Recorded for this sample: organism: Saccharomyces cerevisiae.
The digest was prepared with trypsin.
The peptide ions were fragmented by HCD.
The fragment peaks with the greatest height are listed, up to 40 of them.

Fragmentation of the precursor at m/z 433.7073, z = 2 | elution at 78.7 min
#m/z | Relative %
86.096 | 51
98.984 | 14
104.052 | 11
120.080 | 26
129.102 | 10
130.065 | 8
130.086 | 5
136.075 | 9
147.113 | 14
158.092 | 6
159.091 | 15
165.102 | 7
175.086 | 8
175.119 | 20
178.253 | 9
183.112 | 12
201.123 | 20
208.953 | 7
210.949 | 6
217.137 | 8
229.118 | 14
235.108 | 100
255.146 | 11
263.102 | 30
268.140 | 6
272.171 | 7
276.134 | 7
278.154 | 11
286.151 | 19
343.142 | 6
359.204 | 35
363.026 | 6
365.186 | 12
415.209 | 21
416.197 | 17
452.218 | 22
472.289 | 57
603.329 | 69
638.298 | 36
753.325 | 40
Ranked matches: {"LDWSSMK": 0.99}
Calculated monoisotopic mass: 865.4004 Da | Bond coverage: 6 of 6
Assigned peaks: 86.096 [immonium L/I] | 753.325 [y6] | 638.298 [y5] | 452.218 [y4] | 201.123 [a2] | 159.091 [immonium W] | 147.113 [y1] | 229.118 [b2] | 365.186 [y3] | 104.052 [immonium M] | 278.154 [y2] | 129.102 [y1-H2O] | 130.086 [y1-NH3]